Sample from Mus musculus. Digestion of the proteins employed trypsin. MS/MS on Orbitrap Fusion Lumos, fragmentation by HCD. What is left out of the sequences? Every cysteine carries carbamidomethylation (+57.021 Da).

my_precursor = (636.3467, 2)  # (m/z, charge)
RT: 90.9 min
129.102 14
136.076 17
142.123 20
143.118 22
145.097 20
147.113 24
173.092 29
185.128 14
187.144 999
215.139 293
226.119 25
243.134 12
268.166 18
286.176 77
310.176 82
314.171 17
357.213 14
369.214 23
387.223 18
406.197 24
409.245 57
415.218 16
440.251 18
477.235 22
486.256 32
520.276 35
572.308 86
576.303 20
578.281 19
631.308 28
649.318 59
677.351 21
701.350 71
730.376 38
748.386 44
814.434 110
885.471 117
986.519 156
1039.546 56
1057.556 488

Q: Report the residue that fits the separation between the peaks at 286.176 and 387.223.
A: The difference is 101.047, which corresponds to threonine (T), residue mass 101.048.

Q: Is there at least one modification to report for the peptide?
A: None.

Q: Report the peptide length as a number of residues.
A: 11 residues long.

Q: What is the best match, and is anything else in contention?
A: TIATALEYVYK (0.99)

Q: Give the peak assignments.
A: 129.102 = y1-H2O, 136.076 = imm(Y), 145.097 = AT-CO internal, 147.113 = y1, 173.092 = AT internal, 185.128 = IA internal, 187.144 = a2, 215.139 = b2, 243.134 = LE internal, 268.166 = b3-H2O, 286.176 = b3, 310.176 = y2, 314.171 = ALE internal, 357.213 = IATA internal, 369.214 = b4-H2O, 387.223 = b4, 406.197 = LEY internal, 409.245 = y3, 415.218 = TALE internal, 440.251 = b5-H2O, 477.235 = ALEY internal, 520.276 = y9-H2O(2+), 572.308 = y4, 701.350 = y5, 814.434 = y6, 885.471 = y7, 986.519 = y8, 1039.546 = y9-H2O, 1057.556 = y9

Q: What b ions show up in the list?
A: b2, b3 and b4.

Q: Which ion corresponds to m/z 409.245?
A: m/z 409.245 is labelled y3, which refers to the last 3 residues (VYK), charge 1+.

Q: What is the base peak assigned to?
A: The signal at m/z 187.144 is annotated a2: the first 2 residues (TI), charge 1+, minus CO.